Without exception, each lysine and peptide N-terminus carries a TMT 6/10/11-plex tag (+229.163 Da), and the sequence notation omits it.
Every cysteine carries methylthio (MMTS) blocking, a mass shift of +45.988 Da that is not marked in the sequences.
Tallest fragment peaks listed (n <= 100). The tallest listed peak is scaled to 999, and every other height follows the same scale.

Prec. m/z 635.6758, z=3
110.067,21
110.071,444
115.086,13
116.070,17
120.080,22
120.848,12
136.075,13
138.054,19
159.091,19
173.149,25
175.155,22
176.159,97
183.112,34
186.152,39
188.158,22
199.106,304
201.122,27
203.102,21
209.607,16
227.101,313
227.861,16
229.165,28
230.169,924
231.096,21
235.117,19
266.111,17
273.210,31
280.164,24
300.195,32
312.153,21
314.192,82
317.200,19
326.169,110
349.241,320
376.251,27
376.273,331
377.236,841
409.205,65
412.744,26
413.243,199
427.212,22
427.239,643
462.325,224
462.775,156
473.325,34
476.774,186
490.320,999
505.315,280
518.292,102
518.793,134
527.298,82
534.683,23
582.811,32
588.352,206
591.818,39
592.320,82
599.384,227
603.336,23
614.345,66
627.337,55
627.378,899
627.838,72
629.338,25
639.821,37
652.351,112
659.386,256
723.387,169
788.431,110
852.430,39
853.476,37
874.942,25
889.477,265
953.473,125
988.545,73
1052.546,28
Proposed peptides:
- FLHPEVTEAM(+15.99)EK, probability 99%
PTMs: oxidation on M10 | Precursor error: -3.3 ppm | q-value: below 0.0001
Peak identities: 490.320 [b2]; 230.169 [cleaved tag]; 627.378 [b3]; 377.236 [b1]; 427.239 [b5(2+)]; 110.071 [Imm-H]; 376.273 [y1]; 349.241 [a1]; 227.101 [internal PE]; 199.106 [internal PE-28]; 505.315 [y2]; 889.477 [y6-64]; 659.386 [y4-64]; 599.384 [a3]; 462.325 [a2]; 588.352 [y3-64]; 476.774 [b6(2+)]; 723.387 [y4]; 953.473 [y6]; 652.351 [y3]; 326.169 [internal PEV]; 788.431 [y5-64]; 518.292 [b7-18(2+)]; 527.298 [b7(2+)]; 314.192 [b3(2+)]; 988.545 [y7-64]; 627.838 [b9(2+) isotope]; 614.345 [prec-64(3+)]; 627.337 [b9(2+)]; 852.430 [y5]; 591.818 [b8(2+)]; 639.821 [y9(2+)]; 853.476 [b5]; 183.112 [internal VT-18]; 582.811 [b8-18(2+)]; 1052.546 [y7]; 201.122 [internal VT]; 120.080 [Imm-F]; 203.102 [internal TE-28]; 231.096 [internal TE]; 235.117 [internal HP]

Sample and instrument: The study covers Mus musculus and Rattus norvegicus. For digestion, trypsin was used. Source instrument: Q Exactive HF.